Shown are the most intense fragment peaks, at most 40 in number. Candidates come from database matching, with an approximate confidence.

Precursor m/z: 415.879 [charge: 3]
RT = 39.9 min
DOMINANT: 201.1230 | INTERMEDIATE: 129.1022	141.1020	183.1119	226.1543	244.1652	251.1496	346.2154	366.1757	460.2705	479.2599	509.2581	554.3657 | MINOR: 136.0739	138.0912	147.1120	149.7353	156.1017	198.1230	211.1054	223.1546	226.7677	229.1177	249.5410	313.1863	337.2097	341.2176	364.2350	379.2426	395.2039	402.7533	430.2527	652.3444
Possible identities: {"DLDLHLKS[Phospho]PK": "99%"}
Modifications: phosphorylation on S8
Molecular formula: C52H89N14O19P
Share of listed intensity explained: 88%
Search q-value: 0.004
Protein: Neuroblast differentiation-associated protein AHNAK (AHNAK, Q09666)
Taxon: Homo sapiens
Measured neutral mass: 1244.615 Da
Residues the ladder does not order: D1-L2, D3-L4, L6-S8
What each peak is: y1 at 147.1120, y2 at 244.1652, y5 at 652.3444, y6++ at 395.2039, y8++ at 509.2581, b2 at 229.1177, y1-H2O at 129.1022, y2-H2O at 226.1543, y3-H3PO4 at 313.1863, y5-H3PO4 at 554.3657, y6-H3PO4++ at 346.2154, y7-H3PO4++ at 402.7533, y8-H3PO4++ at 460.2705, b2-H2O at 211.1054, a2 at 201.1230, LH-CO internal at 223.1546, LH internal at 251.1496, LHL internal at 364.2350, DLH internal at 366.1757, HLK internal at 379.2426, LDLH internal at 479.2599

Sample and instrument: Species sampled: Homo sapiens. Sample details: material: cancer cell line. Protease: trypsin. MS instrument: Q Exactive Plus.